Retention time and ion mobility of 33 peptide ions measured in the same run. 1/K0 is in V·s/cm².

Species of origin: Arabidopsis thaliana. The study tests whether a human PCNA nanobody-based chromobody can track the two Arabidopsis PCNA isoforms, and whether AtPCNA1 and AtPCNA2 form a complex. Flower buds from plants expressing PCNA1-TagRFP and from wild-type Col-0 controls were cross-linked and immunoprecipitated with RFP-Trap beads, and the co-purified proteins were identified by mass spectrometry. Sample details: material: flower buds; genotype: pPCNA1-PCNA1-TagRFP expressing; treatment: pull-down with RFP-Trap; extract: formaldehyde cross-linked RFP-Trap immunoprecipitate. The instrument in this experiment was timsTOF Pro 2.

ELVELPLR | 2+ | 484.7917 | 52.8 min | 0.837
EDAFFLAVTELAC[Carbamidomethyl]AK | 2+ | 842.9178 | 77.2 min | 1.092
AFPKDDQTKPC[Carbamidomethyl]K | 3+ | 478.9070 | 12.0 min | 0.810
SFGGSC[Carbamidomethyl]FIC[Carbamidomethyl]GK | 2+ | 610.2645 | 33.0 min | 0.914
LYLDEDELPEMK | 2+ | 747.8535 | 52.8 min | 1.028
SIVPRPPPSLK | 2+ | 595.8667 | 28.2 min | 0.911
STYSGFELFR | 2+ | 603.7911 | 57.3 min | 0.909
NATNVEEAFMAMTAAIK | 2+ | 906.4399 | 76.7 min | 1.108
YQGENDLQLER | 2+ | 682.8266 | 22.6 min | 0.971
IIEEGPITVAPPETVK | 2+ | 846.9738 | 48.3 min | 1.095
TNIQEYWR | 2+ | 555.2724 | 32.7 min | 0.864
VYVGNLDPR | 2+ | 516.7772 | 26.5 min | 0.879
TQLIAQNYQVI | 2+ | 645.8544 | 56.2 min | 0.953
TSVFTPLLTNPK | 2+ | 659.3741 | 56.4 min | 0.978
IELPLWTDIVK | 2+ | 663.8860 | 76.4 min | 0.978
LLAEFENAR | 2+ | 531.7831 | 32.9 min | 0.855
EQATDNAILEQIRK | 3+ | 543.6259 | 35.6 min | 0.831
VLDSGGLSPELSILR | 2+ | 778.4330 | 66.2 min | 1.059
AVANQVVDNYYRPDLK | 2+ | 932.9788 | 35.4 min | 1.162
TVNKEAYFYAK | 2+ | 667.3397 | 19.0 min | 0.981
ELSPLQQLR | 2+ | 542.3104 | 40.2 min | 0.861
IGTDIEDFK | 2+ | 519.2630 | 32.6 min | 0.864
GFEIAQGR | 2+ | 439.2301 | 21.8 min | 0.786
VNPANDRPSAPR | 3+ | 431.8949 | 12.0 min | 0.777
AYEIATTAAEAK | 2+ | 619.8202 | 21.4 min | 0.965
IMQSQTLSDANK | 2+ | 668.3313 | 15.3 min | 0.958
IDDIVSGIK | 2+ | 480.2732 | 33.5 min | 0.802
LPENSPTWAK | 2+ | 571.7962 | 23.1 min | 0.890
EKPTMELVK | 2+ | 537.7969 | 20.0 min | 0.877
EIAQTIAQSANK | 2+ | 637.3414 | 19.6 min | 0.922
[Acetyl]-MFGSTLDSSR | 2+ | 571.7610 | 48.8 min | 0.941
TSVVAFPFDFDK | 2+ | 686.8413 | 70.4 min | 0.972
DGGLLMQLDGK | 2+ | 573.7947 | 50.6 min | 0.881